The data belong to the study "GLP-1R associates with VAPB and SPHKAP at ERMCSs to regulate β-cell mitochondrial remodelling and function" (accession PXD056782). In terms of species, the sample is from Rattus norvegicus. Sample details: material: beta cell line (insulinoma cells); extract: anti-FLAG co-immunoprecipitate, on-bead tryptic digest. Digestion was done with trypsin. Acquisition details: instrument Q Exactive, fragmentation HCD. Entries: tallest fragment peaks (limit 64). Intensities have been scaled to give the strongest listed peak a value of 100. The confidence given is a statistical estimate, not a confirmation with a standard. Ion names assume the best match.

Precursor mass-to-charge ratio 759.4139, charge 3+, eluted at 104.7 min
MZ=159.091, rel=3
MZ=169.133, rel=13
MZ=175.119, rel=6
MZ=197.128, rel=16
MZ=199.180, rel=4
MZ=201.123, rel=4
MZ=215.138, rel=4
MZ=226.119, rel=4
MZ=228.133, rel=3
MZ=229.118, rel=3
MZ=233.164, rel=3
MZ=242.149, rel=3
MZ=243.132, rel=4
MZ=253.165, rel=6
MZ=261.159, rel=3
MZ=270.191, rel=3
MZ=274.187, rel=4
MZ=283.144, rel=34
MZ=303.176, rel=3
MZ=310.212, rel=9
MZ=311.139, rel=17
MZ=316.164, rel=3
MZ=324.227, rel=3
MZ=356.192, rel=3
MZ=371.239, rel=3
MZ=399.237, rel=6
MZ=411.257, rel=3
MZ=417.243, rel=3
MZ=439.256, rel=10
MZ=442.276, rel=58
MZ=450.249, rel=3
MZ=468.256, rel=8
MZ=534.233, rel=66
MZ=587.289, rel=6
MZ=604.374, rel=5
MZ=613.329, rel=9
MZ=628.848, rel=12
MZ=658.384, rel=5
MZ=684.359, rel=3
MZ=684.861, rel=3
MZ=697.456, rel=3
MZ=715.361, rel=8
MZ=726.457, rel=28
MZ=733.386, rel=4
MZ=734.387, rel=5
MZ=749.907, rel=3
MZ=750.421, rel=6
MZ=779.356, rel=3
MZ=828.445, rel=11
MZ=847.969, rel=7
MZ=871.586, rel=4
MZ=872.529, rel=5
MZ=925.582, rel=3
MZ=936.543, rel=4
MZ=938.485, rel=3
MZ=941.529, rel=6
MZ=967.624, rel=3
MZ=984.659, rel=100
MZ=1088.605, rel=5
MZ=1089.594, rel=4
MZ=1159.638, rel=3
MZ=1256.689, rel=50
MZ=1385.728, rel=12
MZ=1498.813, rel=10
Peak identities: 175.119 [y1], 283.144 [a2], 303.176 [y3], 310.212 [internal PVL], 311.139 [b2], 316.164 [internal PAF], 411.257 [internal TPVL], 439.256 [internal PVLE], 450.249 [y4], 628.848 [y11++], 684.359 [y12-H2O++], 684.861 [y12-NH3++], 715.361 [y6], 749.907 [y13++], 828.445 [y7], 847.969 [y15++], 941.529 [y8], 1088.605 [y9], 1159.638 [y10], 1256.689 [y11], 1385.728 [y12], 1498.813 [y13]
Suggested sequence: YFLGTPVLEPAFIIQHFAGR [confident]
Modified residues: none
Mass error: +2.0 ppm
Matched intensity: 34%
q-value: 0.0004
Species: Rattus norvegicus
Precursor neutral mass: 2275.220 Da